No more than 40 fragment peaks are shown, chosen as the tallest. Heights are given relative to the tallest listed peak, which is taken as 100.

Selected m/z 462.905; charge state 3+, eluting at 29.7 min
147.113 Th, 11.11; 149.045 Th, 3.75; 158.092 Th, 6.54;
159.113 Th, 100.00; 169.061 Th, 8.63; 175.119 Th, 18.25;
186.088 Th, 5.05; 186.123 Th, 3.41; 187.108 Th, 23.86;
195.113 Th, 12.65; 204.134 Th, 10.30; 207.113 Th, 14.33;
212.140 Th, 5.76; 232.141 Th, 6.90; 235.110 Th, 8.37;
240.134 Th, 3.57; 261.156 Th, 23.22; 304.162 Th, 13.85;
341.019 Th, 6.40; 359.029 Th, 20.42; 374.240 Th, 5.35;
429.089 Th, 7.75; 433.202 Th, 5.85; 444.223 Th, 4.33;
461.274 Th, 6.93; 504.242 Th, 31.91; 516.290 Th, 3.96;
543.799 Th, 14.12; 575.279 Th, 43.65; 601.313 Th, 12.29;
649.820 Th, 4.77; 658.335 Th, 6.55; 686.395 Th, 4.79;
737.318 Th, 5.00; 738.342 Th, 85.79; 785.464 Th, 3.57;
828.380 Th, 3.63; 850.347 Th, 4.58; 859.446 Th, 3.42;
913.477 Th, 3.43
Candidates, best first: {"ANDARPEATSIGGK": "almost certain"}
Modifications: none | Formula: C56H95N19O22 | Calculated monoisotopic mass: 1385.6899 Da | Explained intensity: 27% | Backbone bonds with an ion: 9 of 13 | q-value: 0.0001 | Taxon: Bombyx mori
Explained peaks: {"y2-NH3": 187.108, "y3": 261.156, "y11++": 543.799, "y12++": 601.313, "y1": 147.113, "y2": 204.134, "b2-NH3": 169.061, "y5": 461.274, "y13++": 658.335, "a2": 158.092, "y4": 374.240, "b2": 186.088, "b7-NH3": 737.318, "y13-NH3++": 649.820, "y9": 859.446, "y2-H2O": 186.123}
Probable second peptide in the scan: SVYAAEER (2+), giving y1 175.119, y2 304.162, y3 433.202, y4 504.242, y5 575.279, y6 738.342

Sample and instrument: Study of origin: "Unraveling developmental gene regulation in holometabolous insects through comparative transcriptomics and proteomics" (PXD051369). This sample is of Bombyx mori origin. The sample: material: whole animal; time: egg, freshly laid (white); stage: egg. The proteins underwent trypsin digestion. Data were collected with HCD fragmentation on Orbitrap Exploris 480.